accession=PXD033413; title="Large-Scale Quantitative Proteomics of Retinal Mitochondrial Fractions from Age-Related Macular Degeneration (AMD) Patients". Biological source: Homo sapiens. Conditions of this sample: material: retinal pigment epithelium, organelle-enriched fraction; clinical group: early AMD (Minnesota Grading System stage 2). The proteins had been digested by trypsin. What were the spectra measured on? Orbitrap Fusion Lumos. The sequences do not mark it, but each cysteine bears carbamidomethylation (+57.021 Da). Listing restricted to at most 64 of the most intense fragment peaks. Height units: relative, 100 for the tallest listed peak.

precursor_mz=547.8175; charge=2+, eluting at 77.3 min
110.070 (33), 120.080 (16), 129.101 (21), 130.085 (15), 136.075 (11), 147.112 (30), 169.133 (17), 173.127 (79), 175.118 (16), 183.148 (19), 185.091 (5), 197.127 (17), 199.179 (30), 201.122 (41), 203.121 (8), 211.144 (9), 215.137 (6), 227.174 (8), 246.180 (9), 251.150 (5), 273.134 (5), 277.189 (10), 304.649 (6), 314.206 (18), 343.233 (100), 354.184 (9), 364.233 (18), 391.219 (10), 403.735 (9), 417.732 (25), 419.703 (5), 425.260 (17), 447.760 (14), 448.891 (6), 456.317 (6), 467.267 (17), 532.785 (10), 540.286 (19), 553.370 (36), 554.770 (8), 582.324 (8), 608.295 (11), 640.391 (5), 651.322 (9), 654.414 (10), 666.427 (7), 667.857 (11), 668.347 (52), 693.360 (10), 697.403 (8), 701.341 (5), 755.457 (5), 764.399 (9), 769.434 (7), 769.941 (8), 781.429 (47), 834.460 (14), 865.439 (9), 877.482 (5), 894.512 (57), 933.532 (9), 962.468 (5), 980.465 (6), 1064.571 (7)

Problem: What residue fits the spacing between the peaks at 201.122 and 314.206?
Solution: The two peaks differ by 113.084; this matches leucine or isoleucine (L/I), residue mass 113.084.

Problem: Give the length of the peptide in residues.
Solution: 9 residues.

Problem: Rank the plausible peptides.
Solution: SILLQDHIR
Reliability: firm
Runners-up: none close

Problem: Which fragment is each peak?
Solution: [(110.070, "H immonium"), (173.127, "a(2)"), (175.118, "y(1)"), (199.179, "int IL-28"), (201.122, "b(2)"), (227.174, "int IL"), (251.150, "int HI"), (314.206, "b(3)"), (391.219, "y(6)^2"), (425.260, "y(3)"), (447.760, "y(7)^2"), (540.286, "y(4)"), (651.322, "y(5)-17"), (668.347, "y(5)"), (764.399, "y(6)-17"), (781.429, "y(6)"), (877.482, "y(7)-17"), (894.512, "y(7)")]

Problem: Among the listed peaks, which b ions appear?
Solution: b2 and b3.

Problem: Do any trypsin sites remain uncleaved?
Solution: No missed cleavages.